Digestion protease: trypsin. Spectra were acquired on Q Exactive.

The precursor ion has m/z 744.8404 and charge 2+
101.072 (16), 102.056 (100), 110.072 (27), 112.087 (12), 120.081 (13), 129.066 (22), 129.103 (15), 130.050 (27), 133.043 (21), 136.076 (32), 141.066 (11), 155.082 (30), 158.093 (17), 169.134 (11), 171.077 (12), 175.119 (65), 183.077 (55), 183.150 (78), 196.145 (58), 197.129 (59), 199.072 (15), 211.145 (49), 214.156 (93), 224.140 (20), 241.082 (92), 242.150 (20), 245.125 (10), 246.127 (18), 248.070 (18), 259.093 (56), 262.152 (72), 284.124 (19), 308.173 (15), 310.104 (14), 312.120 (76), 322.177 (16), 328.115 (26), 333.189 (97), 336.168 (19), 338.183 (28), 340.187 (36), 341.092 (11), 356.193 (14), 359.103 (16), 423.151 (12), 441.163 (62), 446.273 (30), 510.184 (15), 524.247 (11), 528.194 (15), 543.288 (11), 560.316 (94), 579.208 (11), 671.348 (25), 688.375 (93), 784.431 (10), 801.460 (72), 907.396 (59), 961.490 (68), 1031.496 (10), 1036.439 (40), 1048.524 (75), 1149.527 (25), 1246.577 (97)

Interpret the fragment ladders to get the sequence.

Neutral mass 1487.666 Da (precursor m/z 744.8404, 2+).

y series, read from the C-terminus, beginning at water plus a proton (19.018):
y1 175.119: +156.101 = R
y2 262.152: +87.033 = S
y3 333.189: +71.037 = A
y4 446.273: +113.084 = L/I
y5 560.316: +114.043 = N
y6 688.375: +128.059 = Q
y7 801.460: +113.085 = L/I
y8 961.490: +160.030 = C(+57.02)
y9 1048.524: +87.034 = S
Last y ion to whole peptide (MH+): 440.15 = a stretch of undetermined residues

b ladder (N-terminus first), start = proton (1.007):
b? 183.077: +182.070 = a stretch of undetermined residues
b? 312.120: +129.043 = E
b? 441.163: +129.043 = E
b? 528.194: +87.031 = S

These singly charged ions give only part of the sequence: {182.070}EESC(cam)LQNLASR. L stands for leucine or isoleucine, which have the same mass.

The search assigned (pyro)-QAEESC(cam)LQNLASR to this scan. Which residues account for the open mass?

Gap 182.070 -> (pyro)-QA (182.069)
Whole peptide: calculated 1487.667 Da, measured 1487.666.

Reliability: 0.90
Explained peaks:
m/z 175.119: y1
m/z 262.152: y2
m/z 333.189: y3
m/z 446.273: y4
m/z 560.316: y5
m/z 688.375: y6
m/z 801.460: y7
m/z 961.490: y8
m/z 1048.524: y9
m/z 183.077: b2
m/z 312.120: b3
m/z 441.163: b4
m/z 528.194: b5
m/z 158.093: y1-NH3
m/z 245.125: y2-NH3
m/z 543.288: y5-NH3
m/z 671.348: y6-NH3
m/z 784.431: y7-NH3
m/z 1031.496: y9-NH3
m/z 423.151: b4-H2O
m/z 510.184: b5-H2O
m/z 155.082: a2
m/z 284.124: a3
m/z 214.156: int LQ-CO
m/z 241.082: int EE-H2O
m/z 242.150: int LQ
m/z 248.070: int SC(cam)
m/z 259.093: int EE
m/z 356.193: int LQN
m/z 101.072: Imm-Q
m/z 102.056: Imm-E
m/z 112.087: Imm-R-NH3
m/z 133.043: Imm-C(cam)